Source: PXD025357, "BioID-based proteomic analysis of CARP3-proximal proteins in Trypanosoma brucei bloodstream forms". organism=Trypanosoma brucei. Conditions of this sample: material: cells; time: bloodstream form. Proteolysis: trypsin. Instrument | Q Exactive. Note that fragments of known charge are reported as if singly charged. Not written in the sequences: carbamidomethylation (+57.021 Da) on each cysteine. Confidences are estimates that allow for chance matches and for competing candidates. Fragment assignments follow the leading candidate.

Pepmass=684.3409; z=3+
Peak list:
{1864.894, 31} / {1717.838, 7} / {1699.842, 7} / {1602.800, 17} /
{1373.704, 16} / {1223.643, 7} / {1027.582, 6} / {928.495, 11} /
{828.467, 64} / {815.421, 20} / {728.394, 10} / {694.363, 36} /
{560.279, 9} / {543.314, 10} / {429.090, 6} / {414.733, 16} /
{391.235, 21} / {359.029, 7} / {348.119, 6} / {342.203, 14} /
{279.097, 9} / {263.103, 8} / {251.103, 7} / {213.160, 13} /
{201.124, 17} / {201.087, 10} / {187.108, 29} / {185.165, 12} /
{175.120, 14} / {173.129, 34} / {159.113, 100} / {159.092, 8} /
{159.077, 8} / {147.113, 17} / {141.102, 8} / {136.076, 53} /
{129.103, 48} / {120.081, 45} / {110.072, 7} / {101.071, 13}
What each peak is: y1 +K (147.113), y3 +PF (391.235), y8 (828.467), y8^2 (414.733), y10 +AK (1027.582), y14 (1373.704), y16 +TQ (1602.800), y17 +D (1717.838), y18 +F (1864.894), b2 +SV (187.108), y1-18 (129.103), y17-18 (1699.842), a2 (159.113), internal FD (263.103), immonium Q (101.071), immonium F (120.081)
Suggested sequence: SVFDTQSSGDAKPPAATPFK (confidence 90%)
Molecular formula: C91H139N23O31 | Calculated monoisotopic mass: 2050.0007 Da | Backbone bonds with an ion: 8 of 19 | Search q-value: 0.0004 | Source protein: Uncharacterized protein (Tb11.01.2880, Q383H0) | Protein's organism: Trypanosoma brucei | Stretches of unproven order: S1-V2, T5-Q6, S7-D10, A11-K12, P13-T17, P18-F19